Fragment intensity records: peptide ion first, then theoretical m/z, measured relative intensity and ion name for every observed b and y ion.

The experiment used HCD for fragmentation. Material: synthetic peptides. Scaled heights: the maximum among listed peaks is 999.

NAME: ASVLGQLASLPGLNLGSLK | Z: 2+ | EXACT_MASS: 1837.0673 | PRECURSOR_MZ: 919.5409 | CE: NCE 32
 mass/charge       I(rel)        label
     147.113           20           y1
     159.076           10           b2
     258.145          100           b3
     347.229           10           y3
     371.229           60           b4
     404.250           90           y4
     428.250           20           b5
     517.334           70           y5
     556.309           50           b6
     631.377          100           y6
     669.393           60           b7
     734.430           40        y15²⁺
     740.430           20           b8
     744.461           20           y7
     801.483           40           y8
     827.462           20           b9
     898.536          999           y9
    1011.620          140          y10
    1098.652          300          y11
    1169.689          370          y12
    1282.773          180          y13
    1410.832           30          y14
    1467.853          130          y15
    1580.937           10          y16
END

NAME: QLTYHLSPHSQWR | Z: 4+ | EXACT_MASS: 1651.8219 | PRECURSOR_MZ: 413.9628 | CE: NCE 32
 mass/charge       I(rel)        label
     175.119          160           y1
     242.150           70           b2
     288.648           10         y4²⁺
     343.198           10           b3
     357.178          370         y5²⁺
     361.198          190           y2
     383.197          460         y9³⁺
     405.704          470         y6²⁺
     431.551           30        b11³⁺
     437.551          120        y10³⁺
     449.220          140         y7²⁺
     471.234          160        y11³⁺
     489.257          240           y3
     505.762          140         y8²⁺
     506.261           80           b4
     574.291          280         y9²⁺
     576.289          999           y4
     655.823           10        y10²⁺
     713.348          200           y5
     810.401          290           y6
     897.433          280           y7
    1010.517          100           y8
END

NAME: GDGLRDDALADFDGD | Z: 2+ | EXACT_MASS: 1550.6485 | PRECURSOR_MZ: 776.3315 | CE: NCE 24
 mass/charge       I(rel)        label
     134.045          110           y1
     173.056          110           b2
     191.066          140           y2
     306.093          270           y3
     453.162          340           y4
     457.222           80         b9²⁺
     492.741           60        b10²⁺
     499.262           50           b5
     550.254          500        b11²⁺
     568.189          190           y5
     623.789          130        b12²⁺
     639.226          230           y6
     681.302          480        b13²⁺
     729.316          100           b7
     800.353          290           b8
     913.437          999           b9
     984.474          919          b10
    1099.501          779          b11
    1246.570          270          b12
    1361.597           80          b13
END

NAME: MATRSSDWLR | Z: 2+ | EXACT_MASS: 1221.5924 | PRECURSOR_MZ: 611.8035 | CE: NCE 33
 mass/charge       I(rel)        label
     175.119          500           y1
     203.085           90           b2
     288.203           40           y2
     304.133           20           b3
     375.166           10         b7²⁺
     460.234           80           b4
     468.206           40         b8²⁺
     474.282          869           y3
     510.765           40         y8²⁺
     546.283           20         y9²⁺
     547.266           20           b5
     589.309           40           y4
     634.298           30           b6
     676.341           60           y5
     749.325          999           b7
     763.373          200           y6
     935.404          230           b8
    1048.488          150           b9
END

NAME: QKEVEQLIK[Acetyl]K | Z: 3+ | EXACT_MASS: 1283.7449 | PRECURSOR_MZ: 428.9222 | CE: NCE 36
 mass/charge       I(rel)        label
     147.113          120           y1
     215.655           20         y3²⁺
     257.161           20           b2
     307.661           10         b5²⁺
     317.218          999           y2
     386.203           70           b3
     430.302          400           y3
     485.272           30           b4
     543.386          190           y4
     614.314           50           b5
     671.445           30           y5
END